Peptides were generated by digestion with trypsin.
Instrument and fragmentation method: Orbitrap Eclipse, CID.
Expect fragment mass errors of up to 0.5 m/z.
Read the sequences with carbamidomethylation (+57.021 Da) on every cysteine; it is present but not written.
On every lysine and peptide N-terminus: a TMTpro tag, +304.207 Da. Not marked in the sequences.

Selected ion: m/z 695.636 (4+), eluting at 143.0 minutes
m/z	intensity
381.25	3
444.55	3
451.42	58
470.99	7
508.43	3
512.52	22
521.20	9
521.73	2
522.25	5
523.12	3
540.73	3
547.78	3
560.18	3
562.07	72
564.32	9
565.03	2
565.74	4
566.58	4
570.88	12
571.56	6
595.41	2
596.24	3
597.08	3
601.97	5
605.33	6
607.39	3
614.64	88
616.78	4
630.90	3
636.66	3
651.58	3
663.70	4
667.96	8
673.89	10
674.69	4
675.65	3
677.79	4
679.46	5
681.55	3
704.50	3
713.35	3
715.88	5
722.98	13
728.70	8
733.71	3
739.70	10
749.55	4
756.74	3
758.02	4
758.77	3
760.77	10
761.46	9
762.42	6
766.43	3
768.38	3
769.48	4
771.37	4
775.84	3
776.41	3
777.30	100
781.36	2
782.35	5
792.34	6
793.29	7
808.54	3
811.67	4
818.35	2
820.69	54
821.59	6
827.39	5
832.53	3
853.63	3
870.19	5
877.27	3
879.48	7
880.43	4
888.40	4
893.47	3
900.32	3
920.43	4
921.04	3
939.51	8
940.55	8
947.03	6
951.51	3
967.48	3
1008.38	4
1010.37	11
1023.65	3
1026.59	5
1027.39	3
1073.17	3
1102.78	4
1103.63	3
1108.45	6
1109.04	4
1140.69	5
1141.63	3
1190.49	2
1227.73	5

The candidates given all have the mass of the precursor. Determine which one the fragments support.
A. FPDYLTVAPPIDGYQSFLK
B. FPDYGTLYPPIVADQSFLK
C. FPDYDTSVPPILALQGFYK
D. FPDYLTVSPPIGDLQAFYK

The answer is D.

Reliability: firm, 99%
Identified fragments: 451.42 is y1, 521.20 is a2 or b6^2, 570.88 is b7^2, 614.64 is y2, 728.70 is y10^2, 761.46 is y3, 762.42 is y3+i, 777.30 is y11^2, 820.69 is y12^2, 827.39 is b4, 832.53 is y4, 940.55 is b5, 1010.37 is b16^2, 1140.69 is b7, 1141.63 is b7+i